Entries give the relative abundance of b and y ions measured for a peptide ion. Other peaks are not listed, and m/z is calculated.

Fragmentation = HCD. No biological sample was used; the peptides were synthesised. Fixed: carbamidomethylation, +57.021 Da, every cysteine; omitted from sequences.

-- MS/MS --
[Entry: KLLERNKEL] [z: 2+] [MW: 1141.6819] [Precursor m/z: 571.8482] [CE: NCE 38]
#m/z (Th)	intensity	assignment
132.102	4	y1
242.186	5	b2
261.145	1	y2
355.270	2	b3
377.732	1	b6^2
389.239	2	y3
441.780	5	b7^2
451.259	2	y7^2
503.282	2	y4
506.301	8	b8^2
507.801	1	y8^2
640.414	3	b5
659.383	12	y5
754.457	18	b6
788.426	34	y6
882.552	9	b7
901.510	100	y7
1011.595	1	b8
1014.594	60	y8

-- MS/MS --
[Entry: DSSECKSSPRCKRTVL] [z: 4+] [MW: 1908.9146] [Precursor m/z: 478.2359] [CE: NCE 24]
#m/z (Th)	intensity	assignment
132.102	2	y1
203.066	12	b2
401.892	2	y10^3
444.591	1	y11^3
497.934	7	y12^3
515.303	3	y8^2
540.948	5	y13^3
558.819	2	y9^2
569.959	100	y14^3
593.614	6	b15^3
598.970	22	y15^3
746.398	1	y12^2

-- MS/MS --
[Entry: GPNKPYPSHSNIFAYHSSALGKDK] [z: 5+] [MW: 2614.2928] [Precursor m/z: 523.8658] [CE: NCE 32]
#m/z (Th)	intensity	assignment
147.113	60	y1
155.081	60	b2
262.140	37	y2
269.124	12	b3
280.674	12	y5^2
314.838	19	y9^3
329.171	8	b6^2
369.193	7	y10^3
377.698	8	b7^2
390.235	8	y3
393.856	16	b11^3
397.219	31	b4
403.224	31	y8^2
447.256	83	y4
471.754	88	y9^2
489.743	16	b9^2
494.272	18	b5
517.604	22	y14^3
553.285	58	y10^2
560.340	13	y5
588.804	93	y11^2
590.281	93	b11^2
592.301	91	y16^3
604.294	32	b16^3
621.311	19	y17^3
631.377	24	y6
646.823	58	b12^2
653.662	72	y18^3
657.336	37	b6
662.338	100	y12^2
718.409	36	y7
718.880	13	y13^2
720.357	25	b13^2
740.367	23	y20^3
755.875	24	b14^2
805.441	58	y8
819.418	22	y15^2
837.407	16	b15^2
942.500	16	y9

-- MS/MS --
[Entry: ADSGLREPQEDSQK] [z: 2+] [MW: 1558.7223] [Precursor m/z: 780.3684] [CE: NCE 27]
#m/z (Th)	intensity	assignment
147.113	7	y1
187.071	1	b2
275.171	3	y2
331.125	1	b4
362.203	20	y3
444.209	1	b5
477.230	6	y4
477.736	1	b9^2
542.257	1	b10^2
558.768	1	y9^2
599.770	3	b11^2
600.310	3	b6
606.273	3	y5
615.310	1	y10^2
643.286	3	b12^2
687.336	100	y12^2
707.316	2	b13^2
729.353	10	b7
734.332	1	y6
744.850	1	y13^2
826.405	1	b8
831.384	9	y7
954.464	4	b9
960.427	2	y8
1083.506	7	b10
1116.528	1	y9
1198.533	15	b11
1285.566	5	b12
1413.624	7	b13

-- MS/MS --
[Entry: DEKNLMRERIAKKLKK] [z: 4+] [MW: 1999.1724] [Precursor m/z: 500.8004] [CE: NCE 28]
#m/z (Th)	intensity	assignment
147.113	64	y1
245.077	18	b2
543.343	28	y13^3
586.042	68	y14^3
618.696	100	b15^3

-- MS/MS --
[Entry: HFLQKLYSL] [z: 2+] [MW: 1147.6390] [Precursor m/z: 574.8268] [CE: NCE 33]
#m/z (Th)	intensity	assignment
110.071	100	imm(H)
132.102	13	y1
219.134	34	y2
285.135	74	b2
327.690	4	b5^2
382.197	5	y3
384.232	17	b6^2
398.219	14	b3
465.763	15	b7^2
495.281	12	y4
509.279	5	b8^2
526.277	27	b4
623.376	10	y5
654.372	22	b5
751.435	6	y6
767.456	15	b6
864.519	13	y7
930.520	6	b7
1011.587	7	y8

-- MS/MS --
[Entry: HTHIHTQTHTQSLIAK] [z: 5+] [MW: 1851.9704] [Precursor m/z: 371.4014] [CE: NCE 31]
#m/z (Th)	intensity	assignment
147.113	76	y1
166.121	5	y3^2
188.590	1	b3^2
209.443	1	b5^3
218.150	100	y2
239.114	43	b2
313.662	13	b5^2
331.234	52	y3
364.185	3	b6^2
365.181	8	b9^3
376.173	11	b3
398.864	20	b10^3
428.215	7	b7^2
441.550	7	b11^3
444.318	3	y4
470.560	6	b12^3
478.738	9	b8^2
489.257	16	b4
531.350	2	y5
547.268	11	b9^2
597.792	7	b10^2
626.316	4	b5
661.821	2	b11^2
705.337	2	b12^2
727.363	1	b6
855.422	3	b7
956.470	4	b8

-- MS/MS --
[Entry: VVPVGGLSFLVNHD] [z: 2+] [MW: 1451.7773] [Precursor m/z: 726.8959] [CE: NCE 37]
#m/z (Th)	intensity	assignment
134.045	6	y1
199.144	29	b2
271.104	93	y2
296.197	11	b3
385.147	97	y3
484.215	44	y4
597.299	37	y5
627.828	11	y12^2
744.367	20	y6
831.400	42	y7
944.484	11	y8
1001.505	14	y9
1058.526	100	y10
1157.595	34	y11
1254.648	18	y12

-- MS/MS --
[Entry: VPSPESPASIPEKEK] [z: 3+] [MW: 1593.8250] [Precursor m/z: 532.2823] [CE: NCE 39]
#m/z (Th)	intensity	assignment
147.113	5	y1
197.128	7	b2
276.155	9	y2
284.160	3	b3
315.676	23	y5^2
372.219	1	y6^2
381.213	1	b4
404.250	21	y3
451.253	1	y8^2
499.779	3	y9^2
510.256	4	b5
533.293	10	y4
543.295	3	y10^2
597.288	19	b6
607.817	1	y11^2
630.346	100	y5
656.343	4	y12^2
694.341	1	b7
699.859	2	y13^2
743.430	5	y6
748.386	1	y14^2
765.378	8	b8
830.462	9	y7
852.410	5	b9
901.499	4	y8
998.552	10	y9
1085.584	5	y10
1214.626	1	y11
1311.679	1	y12

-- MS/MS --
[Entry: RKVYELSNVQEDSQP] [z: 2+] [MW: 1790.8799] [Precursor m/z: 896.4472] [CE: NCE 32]
#m/z (Th)	intensity	assignment
116.071	26	y1
285.203	13	b2
384.272	27	b3
495.772	34	b8^2
545.306	46	b9^2
547.335	18	b4
609.336	48	b10^2
673.857	36	b11^2
676.378	40	b5
731.370	86	b12^2
774.886	62	b13^2
789.462	46	b6
838.916	49	b14^2
876.494	20	b7
990.537	48	b8
1089.605	100	b9
1217.664	73	b10
1346.706	33	b11
1461.733	42	b12
1548.765	19	b13

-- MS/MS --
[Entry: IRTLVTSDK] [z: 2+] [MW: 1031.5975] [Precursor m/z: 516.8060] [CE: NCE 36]
#m/z (Th)	intensity	assignment
147.113	91	y1
242.666	2	b4^2
262.140	60	y2
270.192	13	b2
292.200	1	b5^2
342.724	7	b6^2
349.172	44	y3
371.240	10	b3
386.240	1	b7^2
450.219	32	y4
460.264	3	y8^2
484.324	44	b4
549.288	9	y5
583.393	75	b5
662.372	3	y6
684.440	31	b6
763.420	13	y7
771.472	22	b7
886.499	100	b8
919.521	2	y8

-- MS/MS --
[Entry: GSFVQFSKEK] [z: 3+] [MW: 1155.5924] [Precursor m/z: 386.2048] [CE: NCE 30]
#m/z (Th)	intensity	assignment
145.061	38	b2
147.113	27	y1
246.145	2	y4^2
276.155	14	y2
319.679	6	y5^2
383.708	20	y6^2
391.198	2	b4
404.250	18	y3
433.243	42	y7^2
491.282	42	y4
505.751	11	b9^2
506.777	11	y8^2
638.351	100	y5
766.409	55	y6
865.478	12	y7